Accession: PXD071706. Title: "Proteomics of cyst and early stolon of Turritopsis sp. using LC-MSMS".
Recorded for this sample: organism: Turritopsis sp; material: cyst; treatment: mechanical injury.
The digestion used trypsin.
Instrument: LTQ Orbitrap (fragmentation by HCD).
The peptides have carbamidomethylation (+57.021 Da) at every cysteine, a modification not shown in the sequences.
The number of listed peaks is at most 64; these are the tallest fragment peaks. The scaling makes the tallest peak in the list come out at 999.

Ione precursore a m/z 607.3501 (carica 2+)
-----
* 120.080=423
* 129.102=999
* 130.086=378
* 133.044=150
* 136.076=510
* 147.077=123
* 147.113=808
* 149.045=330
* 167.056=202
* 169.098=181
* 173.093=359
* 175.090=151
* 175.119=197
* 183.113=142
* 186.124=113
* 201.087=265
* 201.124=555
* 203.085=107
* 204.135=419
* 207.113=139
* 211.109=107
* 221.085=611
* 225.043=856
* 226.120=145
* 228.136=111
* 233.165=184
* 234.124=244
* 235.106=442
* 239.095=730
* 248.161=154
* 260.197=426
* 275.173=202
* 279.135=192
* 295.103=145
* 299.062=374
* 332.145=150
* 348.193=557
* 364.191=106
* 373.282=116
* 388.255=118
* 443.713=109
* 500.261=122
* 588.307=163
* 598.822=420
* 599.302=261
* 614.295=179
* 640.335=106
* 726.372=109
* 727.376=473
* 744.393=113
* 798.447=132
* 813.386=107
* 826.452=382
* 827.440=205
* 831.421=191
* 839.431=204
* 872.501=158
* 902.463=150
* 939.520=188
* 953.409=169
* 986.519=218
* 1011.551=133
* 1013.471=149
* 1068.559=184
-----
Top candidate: RNDEVIVLAGK
Posterior probability: 99%
Modified residues: none
Molecular formula: C52H92N16O17
Monoisotopic mass: 1212.6826 Da
Mass error: +2.5 ppm
Explained intensity: 26%
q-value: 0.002
Measured neutral mass: 1212.686 Da
Order not shown by the fragments: R1-V5
Fragment matches:
129.102 y1-H2O
130.086 y1-NH3
147.113 y1
186.124 y2-H2O
204.135 y2
275.173 y3
364.191 b6++
388.255 y4
614.295 b5
727.376 b6
798.447 a7
826.452 b7
939.520 b8